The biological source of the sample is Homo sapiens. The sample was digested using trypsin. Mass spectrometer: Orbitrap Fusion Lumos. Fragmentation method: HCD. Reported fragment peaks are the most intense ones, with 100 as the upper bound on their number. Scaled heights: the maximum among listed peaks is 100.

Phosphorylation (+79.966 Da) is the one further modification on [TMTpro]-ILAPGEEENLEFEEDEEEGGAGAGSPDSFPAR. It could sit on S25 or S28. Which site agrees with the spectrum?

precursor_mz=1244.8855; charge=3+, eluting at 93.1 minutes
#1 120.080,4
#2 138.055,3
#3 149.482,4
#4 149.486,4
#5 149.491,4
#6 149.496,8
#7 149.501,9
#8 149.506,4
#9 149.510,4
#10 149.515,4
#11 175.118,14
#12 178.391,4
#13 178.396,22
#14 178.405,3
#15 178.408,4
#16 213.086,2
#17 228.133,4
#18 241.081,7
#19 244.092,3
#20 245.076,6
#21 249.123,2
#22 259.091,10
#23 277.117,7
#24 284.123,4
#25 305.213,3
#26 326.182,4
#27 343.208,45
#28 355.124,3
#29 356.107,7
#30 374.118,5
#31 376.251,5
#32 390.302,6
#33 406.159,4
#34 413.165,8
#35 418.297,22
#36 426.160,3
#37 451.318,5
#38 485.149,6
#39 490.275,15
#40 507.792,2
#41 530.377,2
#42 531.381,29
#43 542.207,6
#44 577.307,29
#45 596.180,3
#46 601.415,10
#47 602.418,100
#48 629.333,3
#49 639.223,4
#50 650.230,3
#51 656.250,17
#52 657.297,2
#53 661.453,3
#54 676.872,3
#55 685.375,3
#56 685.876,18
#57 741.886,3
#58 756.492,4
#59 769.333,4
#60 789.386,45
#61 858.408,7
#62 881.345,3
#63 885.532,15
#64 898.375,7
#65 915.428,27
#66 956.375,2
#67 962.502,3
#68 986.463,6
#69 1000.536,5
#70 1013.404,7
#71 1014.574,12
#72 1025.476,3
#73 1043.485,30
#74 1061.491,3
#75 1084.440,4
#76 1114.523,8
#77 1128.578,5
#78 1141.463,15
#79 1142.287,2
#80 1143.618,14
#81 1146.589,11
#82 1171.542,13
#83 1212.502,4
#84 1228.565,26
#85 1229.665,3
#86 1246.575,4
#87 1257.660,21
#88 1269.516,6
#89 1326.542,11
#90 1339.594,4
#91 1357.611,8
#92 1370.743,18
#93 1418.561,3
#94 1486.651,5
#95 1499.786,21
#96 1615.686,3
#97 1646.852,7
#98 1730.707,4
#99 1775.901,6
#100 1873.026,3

y5+ at 577.307 and y7+ at 789.386 will fit S25 but will not fit S28. The site turns out to be S25: [TMTpro]-ILAPGEEENLEFEEDEEEGGAGAGS[Phospho]PDSFPAR.

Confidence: near certain, 99%
Peaks accounted for: 120.080 = imm(F), 175.118 = y1+, 213.086 = int PD, 228.133 = int NL, 241.081 = int EE-H2O, 244.092 = int EN, 245.076 = int ED, 249.123 = int EF-CO, 259.091 = int EE, 277.117 = int EF, 284.123 = int PGE, 305.213 = intact tag, 326.182 = y3-NH3+, 343.208 = y3+, 356.107 = int EED-H2O, 374.118 = int EED, 390.302 = a1+, 406.159 = int EFE, 413.165 = int PGEE, 418.297 = b1+, 490.275 = y4+, 531.381 = b2+, 542.207 = int PGEEE, 577.307 = y5+, 602.418 = b3+, 656.250 = int PGEEEN, 756.492 = b5+, 789.386 = y7+, 858.408 = y8-H3PO4+, 885.532 = b6+, 915.428 = y9-H3PO4+, 956.375 = y8+, 986.463 = y10-H3PO4+, 1013.404 = y9+, 1014.574 = b7+, 1043.485 = y11-H3PO4+, 1084.440 = y10+, 1114.523 = y12-H3PO4+, 1141.463 = y11+, 1143.618 = b8+, 1171.542 = y13-H3PO4+, 1212.502 = y12+, 1228.565 = y14-H3PO4+, 1229.665 = a9+, 1257.660 = b9+, 1269.516 = y13+, 1326.542 = y14+, 1357.611 = y15-H3PO4+, 1370.743 = b10+, 1486.651 = y16-H3PO4+, 1499.786 = b11+, 1615.686 = y17-H3PO4+, 1646.852 = b12+, 1730.707 = y18-H3PO4+, 1775.901 = b13+